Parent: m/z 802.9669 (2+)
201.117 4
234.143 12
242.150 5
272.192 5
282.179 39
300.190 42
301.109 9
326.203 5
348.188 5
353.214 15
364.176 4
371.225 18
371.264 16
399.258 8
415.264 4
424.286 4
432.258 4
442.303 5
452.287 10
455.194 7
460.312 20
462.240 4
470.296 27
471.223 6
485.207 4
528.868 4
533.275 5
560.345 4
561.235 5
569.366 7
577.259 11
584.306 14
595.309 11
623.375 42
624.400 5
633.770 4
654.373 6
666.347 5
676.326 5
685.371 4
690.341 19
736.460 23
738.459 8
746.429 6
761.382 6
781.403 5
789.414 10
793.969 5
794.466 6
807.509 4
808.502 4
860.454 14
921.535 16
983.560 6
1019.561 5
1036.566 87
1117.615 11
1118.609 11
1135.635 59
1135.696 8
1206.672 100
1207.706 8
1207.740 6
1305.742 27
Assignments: 234.14 is y2 +SK; 460.31 is y4 +LL; 623.38 is y5 +Y; 736.46 is y6 +I; 921.54 is y8 +NA; 1036.57 is y9 +D; 1135.64 is y10 +V; 1206.67 is y11 +A; 1305.74 is y12 +V; 300.19 is b3 +VSL; 399.26 is b4 +V; 470.30 is b5 +A; 569.37 is b6 +V; 442.30 is y4-H2O; 1117.62 is y10-H2O; 1118.61 is y10-NH3; 282.18 is b3-H2O; 452.29 is b5-H2O; 781.40 is b8-NH3; 272.19 is a3; 371.26 is a4; 793.97 is prec-H2O^2; 371.23 is int. SLVA; 794.47 is prec-H2O^2+i
Ranked matches:
#1 VSLVAVDNAIYLLSK, 99%
Molecular formula: C74H125N17O22
Matched intensity: 69%
Bond coverage: 9 of 14
Precursor neutral mass: 1603.919 Da

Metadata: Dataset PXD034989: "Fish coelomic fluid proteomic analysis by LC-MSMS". Proteolysis: trypsin. For these measurements the instrument was timsTOF Pro.